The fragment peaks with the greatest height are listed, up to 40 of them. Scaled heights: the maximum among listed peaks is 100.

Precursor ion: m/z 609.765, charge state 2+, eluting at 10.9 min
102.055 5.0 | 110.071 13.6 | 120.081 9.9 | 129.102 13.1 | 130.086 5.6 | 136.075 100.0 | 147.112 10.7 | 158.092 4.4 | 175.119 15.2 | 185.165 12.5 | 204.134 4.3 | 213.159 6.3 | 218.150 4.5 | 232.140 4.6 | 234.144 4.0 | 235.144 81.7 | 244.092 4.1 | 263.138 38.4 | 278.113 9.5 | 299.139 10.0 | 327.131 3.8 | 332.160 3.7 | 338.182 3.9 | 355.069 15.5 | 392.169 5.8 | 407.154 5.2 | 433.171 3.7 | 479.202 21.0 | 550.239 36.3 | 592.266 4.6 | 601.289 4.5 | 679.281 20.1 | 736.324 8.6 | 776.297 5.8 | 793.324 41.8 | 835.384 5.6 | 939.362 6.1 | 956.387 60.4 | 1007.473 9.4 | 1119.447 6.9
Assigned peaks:
175.119 y1 +R
232.140 y2 +G
392.169 y3 +C(cam)
479.202 y4 +S
550.239 y5 +A
679.281 y6 +E
793.324 y7 +N
956.387 y8 +Y
1119.447 y9 +Y
263.138 b2 +VY
158.092 y1-17
776.297 y7-17
939.362 y8-17
235.144 a2
244.092 internal NE
278.113 internal YN
299.139 internal YY-28
327.131 internal YY
407.154 internal YNE
102.055 imm. E
136.075 imm. Y
Putative peptide: VYYNEASC(cam)GR (0.99)
PTMs: carbamidomethylation on C8; Monoisotopic mass: 1217.5135 Da; Matched intensity: 77%; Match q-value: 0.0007; Measured neutral mass: 1217.515 Da; Termini: one end was not made by the enzyme; Residues the ladder does not order: none

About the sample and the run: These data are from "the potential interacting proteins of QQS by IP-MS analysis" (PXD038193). Species: Arabidopsis thaliana. Protease used: trypsin. The fragmentation method was HCD, and the measurements were made on LTQ.